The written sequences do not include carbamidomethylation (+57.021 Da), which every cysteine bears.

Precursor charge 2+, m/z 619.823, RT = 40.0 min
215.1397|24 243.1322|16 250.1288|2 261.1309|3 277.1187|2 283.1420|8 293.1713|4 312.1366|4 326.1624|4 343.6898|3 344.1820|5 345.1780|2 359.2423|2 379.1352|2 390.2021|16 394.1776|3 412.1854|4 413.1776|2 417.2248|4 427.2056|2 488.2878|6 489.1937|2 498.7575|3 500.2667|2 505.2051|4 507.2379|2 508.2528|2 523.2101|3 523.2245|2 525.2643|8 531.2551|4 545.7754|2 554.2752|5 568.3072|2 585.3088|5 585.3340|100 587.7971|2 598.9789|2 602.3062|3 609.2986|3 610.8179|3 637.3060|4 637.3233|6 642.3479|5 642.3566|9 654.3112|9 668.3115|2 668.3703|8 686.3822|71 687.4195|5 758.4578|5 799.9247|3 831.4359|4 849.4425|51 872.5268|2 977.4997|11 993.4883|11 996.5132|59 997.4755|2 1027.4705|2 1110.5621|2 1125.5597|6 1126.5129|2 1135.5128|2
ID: LEFYTPAELR
Certainty: 99%
Runners-up: none in contention
PTMs: none; Monoisotopic mass: 1237.6343 Da; Bonds covered: 6 of 9; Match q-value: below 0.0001; Species: Caulobacter vibrioides; Order taken from the database: A7-R10
Explained peaks: 488.2878 y4, 585.3340 y5, 293.1713 y5^2, 686.3822 y6, 343.6898 y6^2, 849.4425 y7, 996.5132 y8, 498.7575 y8^2, 1125.5597 y9, 243.1322 b2, 390.2021 b3, 654.3112 b5, 568.3072 y5-NH3, 668.3703 y6-H2O, 831.4359 y7-H2O, 554.2752 y9-H2O^2, 215.1397 a2, 610.8179 prec-H2O^2, 277.1187 internal-EF, 394.1776 internal-FYT-H2O, 412.1854 internal-FYT

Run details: The sample comes from Caulobacter vibrioides NA1000. Sample conditions: strain: NA1000; medium: PYE. Proteins were subjected to digestion with trypsin. Instrument = timsTOF Pro.